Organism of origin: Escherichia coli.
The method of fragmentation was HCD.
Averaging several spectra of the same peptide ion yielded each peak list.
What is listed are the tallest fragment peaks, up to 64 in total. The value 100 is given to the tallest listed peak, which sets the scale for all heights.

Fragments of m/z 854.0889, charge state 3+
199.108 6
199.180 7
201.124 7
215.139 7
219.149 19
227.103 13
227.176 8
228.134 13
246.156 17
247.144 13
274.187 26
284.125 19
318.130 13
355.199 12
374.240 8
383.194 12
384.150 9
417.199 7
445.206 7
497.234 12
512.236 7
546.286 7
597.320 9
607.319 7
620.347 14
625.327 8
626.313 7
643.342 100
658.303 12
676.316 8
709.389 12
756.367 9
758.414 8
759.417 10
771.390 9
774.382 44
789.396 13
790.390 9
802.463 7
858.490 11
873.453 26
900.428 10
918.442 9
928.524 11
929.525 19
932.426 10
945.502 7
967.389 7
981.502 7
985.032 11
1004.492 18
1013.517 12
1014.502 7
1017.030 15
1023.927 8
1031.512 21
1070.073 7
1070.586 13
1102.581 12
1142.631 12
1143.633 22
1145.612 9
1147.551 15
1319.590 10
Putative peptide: TTDVTGTIELPEGVE(me)MVMPGDNIK, 95%
Share of listed intensity explained: 52%; Backbone bonds with an ion: 12 of 23
Peaks accounted for:
199.108 6 int PE-CO
199.180 7 ?
201.124 7 int VT
215.139 7 int TI
219.149 19 ?
227.103 13 int PE
227.176 8 ?
228.134 13 int NI
246.156 17 ?
247.144 13 ?
274.187 26 ?
284.125 19 int PEG
318.130 13 b3
355.199 12 ?
374.240 8 y3
383.194 12 int PEGV
384.150 9 int PGDN
417.199 7 b4
445.206 7 ?
497.234 12 int PGDNI
512.236 7 ?
546.286 7 y5
597.320 9 ?
607.319 7 ?
620.347 14 ?
625.327 8 y6-H2O
626.313 7 y6-NH3
643.342 100 y6
658.303 12 b7-H2O
676.316 8 b7
709.389 12 ?
756.367 9 y7-H2O
758.414 8 ?
759.417 10 ?
771.390 9 b8-H2O
774.382 44 y7
789.396 13 b8
790.390 9 b8 isotope
802.463 7 ?
858.490 11 ?
873.453 26 y8
900.428 10 b9-H2O
918.442 9 b9
928.524 11 ?
929.525 19 ?
932.426 10 ?
945.502 7 ?
967.389 7 ?
981.502 7 ?
985.032 11 ?
1004.492 18 y9
1013.517 12 b10-H2O
1014.502 7 ?
1017.030 15 ?
1023.927 8 ?
1031.512 21 ?
1070.073 7 ?
1070.586 13 ?
1102.581 12 ?
1142.631 12 ?
1143.633 22 ?
1145.612 9 ?
1147.551 15 y10
1319.590 10 ?